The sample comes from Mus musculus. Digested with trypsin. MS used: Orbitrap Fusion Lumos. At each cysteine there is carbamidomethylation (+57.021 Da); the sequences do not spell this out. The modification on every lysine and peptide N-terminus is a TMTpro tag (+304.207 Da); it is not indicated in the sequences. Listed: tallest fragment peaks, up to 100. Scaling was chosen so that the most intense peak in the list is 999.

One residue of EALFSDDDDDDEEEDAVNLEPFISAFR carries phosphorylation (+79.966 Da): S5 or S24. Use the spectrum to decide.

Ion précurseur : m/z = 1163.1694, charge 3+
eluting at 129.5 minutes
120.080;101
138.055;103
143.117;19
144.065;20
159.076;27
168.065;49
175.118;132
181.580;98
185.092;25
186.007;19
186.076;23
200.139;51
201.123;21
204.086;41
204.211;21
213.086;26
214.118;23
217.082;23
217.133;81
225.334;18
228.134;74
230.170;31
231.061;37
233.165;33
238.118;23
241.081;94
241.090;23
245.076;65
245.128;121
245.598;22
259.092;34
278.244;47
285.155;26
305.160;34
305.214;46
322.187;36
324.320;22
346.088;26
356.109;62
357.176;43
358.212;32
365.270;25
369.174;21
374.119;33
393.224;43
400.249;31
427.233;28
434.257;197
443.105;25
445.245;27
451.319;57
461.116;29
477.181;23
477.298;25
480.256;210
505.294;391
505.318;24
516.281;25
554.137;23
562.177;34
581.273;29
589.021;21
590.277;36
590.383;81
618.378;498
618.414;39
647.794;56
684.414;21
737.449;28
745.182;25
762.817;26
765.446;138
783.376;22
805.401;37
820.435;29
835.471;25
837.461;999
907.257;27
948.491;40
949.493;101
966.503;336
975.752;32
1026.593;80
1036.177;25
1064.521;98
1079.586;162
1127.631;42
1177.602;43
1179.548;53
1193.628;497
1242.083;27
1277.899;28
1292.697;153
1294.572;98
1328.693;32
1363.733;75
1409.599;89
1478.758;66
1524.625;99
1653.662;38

The modification is on S5: EALFS(ph)DDDDDDEEEDAVNLEPFISAFR. Fits S5, not S24: y7 at 837.461, y8 at 966.503 and y10 at 1193.628.

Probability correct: 0.99
Annotation:
- immonium F, 120.080
- internal SA, 159.076
- y1, 175.118
- internal NL-CO, 200.139
- internal IS, 201.123
- internal VN, 214.118
- internal DE-CO, 217.082
- internal PF-CO, 217.133
- internal NL, 228.134
- internal DD, 231.061
- internal EE-H2O, 241.081
- internal DE, 245.076
- internal PF, 245.128
- internal EE, 259.092
- internal AVN, 285.155
- y2-NH3, 305.160
- whole tag, 305.214
- y2, 322.187
- internal DDD, 346.088
- internal DEE-H2O, 356.109
- internal NLE, 357.176
- internal PFI, 358.212
- internal DEE, 374.119
- y3, 393.224
- b1, 434.257
- internal PFIS, 445.245
- internal DDDD, 461.116
- a2, 477.298
- y4, 480.256
- b2, 505.294
- internal PFISA, 516.281
- a3, 590.383
- b3, 618.378
- a4, 737.449
- b4, 765.446
- y7-NH3, 820.435
- y7, 837.461
- y8-H2O, 948.491
- b6-H3PO4, 949.493
- y8, 966.503
- b7-H3PO4, 1064.521
- y9, 1079.586
- b8-H3PO4, 1179.548
- y10, 1193.628
- y11, 1292.697
- b9-H3PO4, 1294.572
- y12, 1363.733
- b10-H3PO4, 1409.599
- y13, 1478.758
- b11-H3PO4, 1524.625
- b12-H3PO4, 1653.662